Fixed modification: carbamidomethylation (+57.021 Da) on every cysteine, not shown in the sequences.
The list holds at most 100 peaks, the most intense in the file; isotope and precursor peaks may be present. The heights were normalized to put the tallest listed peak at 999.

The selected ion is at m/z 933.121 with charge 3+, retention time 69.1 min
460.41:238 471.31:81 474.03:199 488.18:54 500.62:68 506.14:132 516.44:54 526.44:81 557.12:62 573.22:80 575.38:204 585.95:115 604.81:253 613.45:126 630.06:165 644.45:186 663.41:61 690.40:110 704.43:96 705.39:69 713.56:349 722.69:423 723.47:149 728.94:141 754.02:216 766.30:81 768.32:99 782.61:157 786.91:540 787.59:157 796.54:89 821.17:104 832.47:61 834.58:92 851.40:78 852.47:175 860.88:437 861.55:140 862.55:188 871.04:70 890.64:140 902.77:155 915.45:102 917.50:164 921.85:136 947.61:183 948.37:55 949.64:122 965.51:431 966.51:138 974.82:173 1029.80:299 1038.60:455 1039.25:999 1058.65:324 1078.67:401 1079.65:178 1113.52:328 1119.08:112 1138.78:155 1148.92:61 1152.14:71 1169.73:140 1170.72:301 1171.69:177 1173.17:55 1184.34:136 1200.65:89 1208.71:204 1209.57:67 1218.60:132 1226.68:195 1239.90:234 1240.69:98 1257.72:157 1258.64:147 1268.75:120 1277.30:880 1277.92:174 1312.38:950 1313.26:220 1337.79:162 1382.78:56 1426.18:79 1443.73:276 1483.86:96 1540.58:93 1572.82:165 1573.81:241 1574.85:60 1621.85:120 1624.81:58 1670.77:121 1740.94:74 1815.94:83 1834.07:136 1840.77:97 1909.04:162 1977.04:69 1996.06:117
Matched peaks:
460.41 y4+
575.38 y5+ +D
851.40 y7+ +EF
965.51 y8+ +N
1078.67 y9+ +L
613.45 y10++ +F
1740.94 y14+
871.04 y14++
782.61 b8+
1170.72 b11+ +FQL
1257.72 b12+ +S
1443.73 b13+ +W
1572.82 b14+ +E
786.91 b14++
860.88 b15++ +F
1038.60 b18++ +LNE
1169.73 b20++ +FD
1312.38 b23++ +DVA
704.43 y6-H2O+
947.61 y8-H2O+
1208.71 y10-NH3+
1337.79 y11-NH3+
713.56 b13-H2O++
722.69 b13++ or y6+
966.51 y8+ iso1
1079.65 y9+ iso1
1171.69 b11+ iso1
1209.57 y10-NH3+ iso1
1258.64 b12+ iso1
Putative IDs: {"VPLDATNAFQLSWEFLNEFDDVAR": "high"}
Monoisotopic mass: 2796.3395 Da; Backbone bonds with an ion: 13 of 23; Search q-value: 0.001; Protein match: Inosineuridine preferring nucleoside hydrolase family protein (ACA1_101060, L8GG65); Organism: Acanthamoeba castellanii; Neutral mass: 2796.341 Da; Cleavage: one end was not made by the enzyme; Order not fixed by the main ion series: V1-A8, F9-Q10, D21-A23

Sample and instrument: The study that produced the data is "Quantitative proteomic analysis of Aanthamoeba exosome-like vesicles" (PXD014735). Derived from Acanthamoeba castellanii. The peptides result from digestion with trypsin. The mass spectrometer used was LTQ Orbitrap, with CID as the fragmentation method. Fragment tolerance: 0.5 m/z.